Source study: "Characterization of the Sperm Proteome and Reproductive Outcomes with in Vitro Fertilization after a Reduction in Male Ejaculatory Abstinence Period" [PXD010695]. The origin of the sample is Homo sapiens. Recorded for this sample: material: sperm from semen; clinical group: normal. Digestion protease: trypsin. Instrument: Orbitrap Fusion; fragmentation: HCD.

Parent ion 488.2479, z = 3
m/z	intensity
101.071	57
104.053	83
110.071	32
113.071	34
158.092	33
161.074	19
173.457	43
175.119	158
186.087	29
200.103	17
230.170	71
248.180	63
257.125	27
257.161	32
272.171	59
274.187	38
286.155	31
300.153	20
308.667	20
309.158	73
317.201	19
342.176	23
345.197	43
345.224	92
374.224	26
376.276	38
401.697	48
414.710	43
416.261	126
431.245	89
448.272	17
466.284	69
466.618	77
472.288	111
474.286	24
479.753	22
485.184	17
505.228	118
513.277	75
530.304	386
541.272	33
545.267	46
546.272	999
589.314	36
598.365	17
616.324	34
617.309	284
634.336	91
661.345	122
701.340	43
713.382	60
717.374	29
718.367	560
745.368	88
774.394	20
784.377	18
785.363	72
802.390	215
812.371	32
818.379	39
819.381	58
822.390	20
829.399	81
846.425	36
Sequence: [TMT6plex]-SGGDAQGMNAAVR
Confidence: 0.99
Theoretical neutral mass: 1461.7197 Da; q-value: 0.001; Specificity: one end was not made by the enzyme; Order taken from the database: none
Explained peaks:
  546.272 b4
  718.367 y7
  530.304 y5
  617.309 b5
  802.390 b7
  175.119 y1
  416.261 y4
  661.345 y6
  345.224 y3
  431.245 b3
  745.368 b6
  104.053 Imm-M
  829.399 y8-17
  513.277 y5-17
  785.363 b7-17
  230.170 intact tag
  101.071 Imm-Q
  701.340 y7-17
  274.187 y2
  846.425 y8
  589.314 a5
  158.092 y1-17
  257.161 y2-17
  717.374 a6
  186.087 internal QG
  257.125 internal AQG
  374.224 b2
  774.394 a7
  317.201 b1
  784.377 b7-18
  200.103 internal AQ